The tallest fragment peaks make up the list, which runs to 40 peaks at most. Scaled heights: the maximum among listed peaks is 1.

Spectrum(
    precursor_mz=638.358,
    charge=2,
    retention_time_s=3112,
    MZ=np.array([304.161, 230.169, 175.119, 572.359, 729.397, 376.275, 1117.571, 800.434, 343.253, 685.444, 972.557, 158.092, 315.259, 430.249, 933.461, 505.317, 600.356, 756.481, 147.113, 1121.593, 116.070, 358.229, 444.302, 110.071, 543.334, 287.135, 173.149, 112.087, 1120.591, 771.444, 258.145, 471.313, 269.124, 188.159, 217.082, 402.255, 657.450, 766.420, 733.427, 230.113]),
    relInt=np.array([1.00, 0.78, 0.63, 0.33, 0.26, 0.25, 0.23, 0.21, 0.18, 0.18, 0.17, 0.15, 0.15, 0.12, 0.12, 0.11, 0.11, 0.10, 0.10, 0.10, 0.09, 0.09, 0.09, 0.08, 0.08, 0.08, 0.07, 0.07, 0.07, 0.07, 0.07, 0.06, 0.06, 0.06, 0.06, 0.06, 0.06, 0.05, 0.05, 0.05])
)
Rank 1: (tmt)-LTQLATDER, probability 0.99
Modifications: a TMT 6/10/11-plex tag on the N-terminus
Formula: C51[13C]4H95N14[15N]O19
Calculated monoisotopic mass: 1274.7033 Da
Share of listed intensity explained: 63%
From protein: Ubiquitin conjugation factor E4 B (Ube4B, Q9VK44)
Measured neutral mass: 1274.701 Da
Residues the ladder does not order: T6-D7
Peak annotations:
- y1, 175.119
- y2, 304.161
- y8, 933.461
- b1, 343.253
- b2, 444.302
- b3, 572.359
- b4, 685.444
- b5, 756.481
- b7, 972.557
- y1-NH3, 158.092
- y2-NH3, 287.135
- a1, 315.259
- a4, 657.450
- internal-TD, 217.082
- internal-TQ, 230.113
- R-NH3 immonium, 112.087
- tag ion, 230.169

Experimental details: Source species: Drosophila melanogaster. The sample: material: embryos; time: 18-24 h after egg laying; extract: anti-HA immunoprecipitation; mixed conditions: BRWD3-HA IP and Oregon-R control IP, 3 replicates each. Proteins were subjected to digestion with trypsin. Peptides were fragmented with HCD and the spectra were recorded on Orbitrap Fusion.